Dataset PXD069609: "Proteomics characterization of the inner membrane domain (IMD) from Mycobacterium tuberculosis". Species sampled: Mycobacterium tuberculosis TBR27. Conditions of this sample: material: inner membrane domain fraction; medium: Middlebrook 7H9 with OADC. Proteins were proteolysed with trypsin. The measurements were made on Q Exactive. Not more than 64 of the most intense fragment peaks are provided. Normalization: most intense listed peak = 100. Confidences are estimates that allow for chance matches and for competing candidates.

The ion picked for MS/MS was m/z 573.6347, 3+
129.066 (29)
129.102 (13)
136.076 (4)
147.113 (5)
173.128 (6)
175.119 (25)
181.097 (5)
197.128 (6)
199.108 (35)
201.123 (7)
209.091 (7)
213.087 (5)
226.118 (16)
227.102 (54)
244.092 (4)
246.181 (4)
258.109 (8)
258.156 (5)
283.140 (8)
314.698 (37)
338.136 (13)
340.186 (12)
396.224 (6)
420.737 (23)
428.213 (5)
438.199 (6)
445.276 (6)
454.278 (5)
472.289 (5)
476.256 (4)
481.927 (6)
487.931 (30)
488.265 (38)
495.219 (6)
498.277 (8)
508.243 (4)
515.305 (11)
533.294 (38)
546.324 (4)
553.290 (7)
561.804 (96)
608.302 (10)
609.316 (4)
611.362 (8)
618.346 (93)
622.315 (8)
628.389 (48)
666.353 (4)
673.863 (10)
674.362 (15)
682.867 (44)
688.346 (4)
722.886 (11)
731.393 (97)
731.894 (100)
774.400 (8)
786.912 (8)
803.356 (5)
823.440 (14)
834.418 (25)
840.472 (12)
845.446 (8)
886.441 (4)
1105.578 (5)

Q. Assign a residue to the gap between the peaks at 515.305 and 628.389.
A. The gap is 113.084, which matches leucine or isoleucine (L/I), residue mass 113.084.

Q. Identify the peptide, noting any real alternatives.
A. GAEPELGPQPDLPSRR
Match probability: 0.99
Runners-up: none in contention

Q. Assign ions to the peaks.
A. 175.119 y1, 515.305 y4, 258.156 y4++, 628.389 y5, 314.698 y5++, 840.472 y7, 420.737 y7++, 533.294 y9++, 561.804 y10++, 618.346 y11++, 682.867 y12++, 731.393 y13++, 487.931 y13+++, 129.066 b2, 258.109 b3, 498.277 y4-NH3, 611.362 y5-NH3, 823.440 y7-NH3, 476.256 y8-NH3++, 1105.578 y10-NH3, 553.290 y10-NH3++, 673.863 y12-H2O++, 722.886 y13-NH3++, 786.912 y14-H2O++, 199.108 internal EP-CO, 209.091 internal EP-H2O, 213.087 internal PD, 226.118 internal PQ, 227.102 internal EP, 283.140 internal GPQ, 340.186 internal PEL, 396.224 internal LGPQ, 438.199 internal PQPD, 454.278 internal LPSR, 622.315 internal PELGPQ, 666.353 internal PDLPSR, 488.265 y13+++ 13C, 674.362 y12-H2O++ 13C, 731.894 y13++ 13C